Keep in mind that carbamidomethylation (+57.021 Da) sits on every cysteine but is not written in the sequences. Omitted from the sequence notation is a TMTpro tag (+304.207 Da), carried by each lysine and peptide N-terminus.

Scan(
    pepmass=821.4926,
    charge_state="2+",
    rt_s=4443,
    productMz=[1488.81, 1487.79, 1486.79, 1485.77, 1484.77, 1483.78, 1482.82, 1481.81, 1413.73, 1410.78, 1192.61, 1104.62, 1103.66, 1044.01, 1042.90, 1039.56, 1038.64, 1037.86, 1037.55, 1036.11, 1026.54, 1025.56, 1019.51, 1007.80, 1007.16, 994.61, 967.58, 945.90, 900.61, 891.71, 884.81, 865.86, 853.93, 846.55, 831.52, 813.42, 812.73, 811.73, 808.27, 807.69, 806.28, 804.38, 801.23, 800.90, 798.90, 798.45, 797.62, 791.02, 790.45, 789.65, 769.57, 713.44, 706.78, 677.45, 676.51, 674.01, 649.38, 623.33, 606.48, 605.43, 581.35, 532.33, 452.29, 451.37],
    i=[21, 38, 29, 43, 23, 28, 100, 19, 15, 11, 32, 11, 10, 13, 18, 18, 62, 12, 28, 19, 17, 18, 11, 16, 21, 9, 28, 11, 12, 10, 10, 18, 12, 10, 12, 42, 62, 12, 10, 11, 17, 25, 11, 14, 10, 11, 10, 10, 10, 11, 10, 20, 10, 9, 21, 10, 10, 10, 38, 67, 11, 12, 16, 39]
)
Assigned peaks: y1 = 451.37 | y1 13C = 452.29 | y3 = 605.43 | b4 = 649.38 | y4 = 676.51 | y4 13C = 677.45 | y5 = 789.65 | p-18^2 = 812.73 | p-17^2 = 813.42 | y6 = 846.55 | b8-18 = 1019.51 | b8 = 1037.55
Interpretation: GSSIFGLAPGK
Posterior probability: 0.99
Not ruled out: none in contention
PTMs: only the fixed ones | Error: -2.5 ppm | Intensity explained: 25% | Backbone bonds with an ion: 6 of 10 | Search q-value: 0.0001

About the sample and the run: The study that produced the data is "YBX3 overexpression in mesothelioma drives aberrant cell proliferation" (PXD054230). This sample is of Homo sapiens origin. Sample conditions: material: cultured cells; mixed conditions: mesothelioma patient-derived cell lines 7T, 8T, 13T and healthy primary control cells. Digestion: trypsin. Run on Orbitrap Fusion Lumos, fragmented with CID. Expect fragment mass errors of up to 0.5 m/z.